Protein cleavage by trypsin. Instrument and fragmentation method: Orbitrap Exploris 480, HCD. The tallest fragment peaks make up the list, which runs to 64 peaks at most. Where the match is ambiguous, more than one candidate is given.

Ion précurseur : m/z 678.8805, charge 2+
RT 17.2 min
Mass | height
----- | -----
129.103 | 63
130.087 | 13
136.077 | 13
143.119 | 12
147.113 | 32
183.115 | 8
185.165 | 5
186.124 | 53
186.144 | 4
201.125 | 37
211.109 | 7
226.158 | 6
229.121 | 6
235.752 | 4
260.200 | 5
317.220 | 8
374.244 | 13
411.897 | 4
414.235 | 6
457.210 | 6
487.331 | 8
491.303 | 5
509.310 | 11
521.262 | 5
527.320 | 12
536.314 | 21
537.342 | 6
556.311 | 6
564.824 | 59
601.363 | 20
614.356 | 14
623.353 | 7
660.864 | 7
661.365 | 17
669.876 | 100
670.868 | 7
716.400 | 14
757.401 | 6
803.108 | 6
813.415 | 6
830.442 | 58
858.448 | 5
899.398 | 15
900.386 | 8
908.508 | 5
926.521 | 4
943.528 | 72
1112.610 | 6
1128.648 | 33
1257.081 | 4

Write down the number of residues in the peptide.
13 residues long.

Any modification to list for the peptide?
Negative.

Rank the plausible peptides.
EVGKLNDNLGGIK
Match confidence: secure
Could also be: none in contention

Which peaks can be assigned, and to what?
669.876 = prec-18^2, 943.528 = y9, 129.103 = y1-18, 564.824 = y11^2, 830.442 = y8, 186.124 = internal-GK, 201.125 = a2, 1128.648 = y11, 147.113 = y1, 536.314 = y10^2, 601.363 = y6, 614.356 = y12^2, 716.400 = y7, 374.244 = y4, 130.087 = y1-17, 527.320 = b5, 509.310 = b5-18, 487.331 = y5, 317.220 = y3, 623.353 = b6-18, 211.109 = b2-18, 457.210 = internal-LNDN, 556.311 = y11-17^2, 414.235 = b4, 813.415 = y8-17, 229.121 = b2, 260.200 = y2

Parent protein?
Small ribosomal subunit protein uS2 (rpsB, A0A4P6HGZ6, Solidesulfovibrio carbinolicus), residues 140 to 152.

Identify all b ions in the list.
b2, b4 and b5.